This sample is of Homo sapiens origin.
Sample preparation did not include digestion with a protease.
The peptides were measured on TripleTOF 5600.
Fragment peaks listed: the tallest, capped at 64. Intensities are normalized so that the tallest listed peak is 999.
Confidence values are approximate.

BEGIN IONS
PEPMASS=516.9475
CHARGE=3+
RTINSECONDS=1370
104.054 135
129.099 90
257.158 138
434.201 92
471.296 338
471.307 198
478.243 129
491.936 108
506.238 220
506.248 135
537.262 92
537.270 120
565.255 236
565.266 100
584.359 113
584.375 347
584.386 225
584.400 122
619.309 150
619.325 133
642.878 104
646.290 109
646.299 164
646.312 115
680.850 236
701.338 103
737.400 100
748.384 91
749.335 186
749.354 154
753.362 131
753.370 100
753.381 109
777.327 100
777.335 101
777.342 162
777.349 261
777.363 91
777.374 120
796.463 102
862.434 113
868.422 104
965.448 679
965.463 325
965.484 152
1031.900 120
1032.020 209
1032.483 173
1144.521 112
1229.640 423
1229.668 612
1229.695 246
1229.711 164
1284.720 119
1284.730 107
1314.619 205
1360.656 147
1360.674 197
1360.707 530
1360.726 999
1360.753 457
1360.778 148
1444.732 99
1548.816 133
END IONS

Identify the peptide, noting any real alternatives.
KQTIIPDYRNMIG, very strong, 99%

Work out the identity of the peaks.
| m/z | ion |
|---|---|
| 965.448 | y8 |
| 1229.668 | b10 |
| 1360.707 | b11 |
| 584.375 | b5 |
| 471.296 | b4 |
| 680.850 | b11 2+ |
| 565.255 | int. YRNM |
| 646.299 | int. PDYRN |
| 257.158 | b2 |
| 104.054 | imm M |
| 1548.816 | parent |
| 868.422 | y7 |
| 796.463 | b7 |
| 777.335 | int. PDYRNM |
| 753.370 | y6 |
| 737.400 | b12 2+ |
| 434.201 | y4 |